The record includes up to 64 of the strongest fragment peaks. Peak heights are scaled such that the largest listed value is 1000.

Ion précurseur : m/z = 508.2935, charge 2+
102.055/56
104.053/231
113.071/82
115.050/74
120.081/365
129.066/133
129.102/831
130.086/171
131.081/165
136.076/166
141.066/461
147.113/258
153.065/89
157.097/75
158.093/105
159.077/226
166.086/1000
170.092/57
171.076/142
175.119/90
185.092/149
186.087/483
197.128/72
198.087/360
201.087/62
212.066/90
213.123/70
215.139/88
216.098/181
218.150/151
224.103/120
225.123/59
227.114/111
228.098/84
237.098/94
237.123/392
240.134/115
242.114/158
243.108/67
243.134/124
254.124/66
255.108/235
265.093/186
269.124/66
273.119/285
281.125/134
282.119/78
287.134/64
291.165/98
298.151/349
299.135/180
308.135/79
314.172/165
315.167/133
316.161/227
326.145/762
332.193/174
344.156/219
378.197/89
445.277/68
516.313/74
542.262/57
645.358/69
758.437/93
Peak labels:
mz,ion
129.102,y1-H2O+
147.113,y1+
332.193,y3+
130.086,y1-NH3+
218.150,y2+
315.167,y3-NH3+
240.134,b2-H2O+
758.437,y7+
516.313,y5+
645.358,y6+
445.277,y4+
102.055,immonium E
Suggested sequence: KELEALNAK [very likely, 90%]
Modifications: none; Elemental formula: C44H78N12O15; Bonds covered: 7 of 8; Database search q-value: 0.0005; Neutral mass: 1014.572 Da

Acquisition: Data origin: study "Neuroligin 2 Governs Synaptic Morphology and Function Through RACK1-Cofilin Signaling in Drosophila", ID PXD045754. Taxonomy: Drosophila melanogaster. enzyme=trypsin. The mass spectrometer used was Q Exactive, with HCD as the fragmentation method.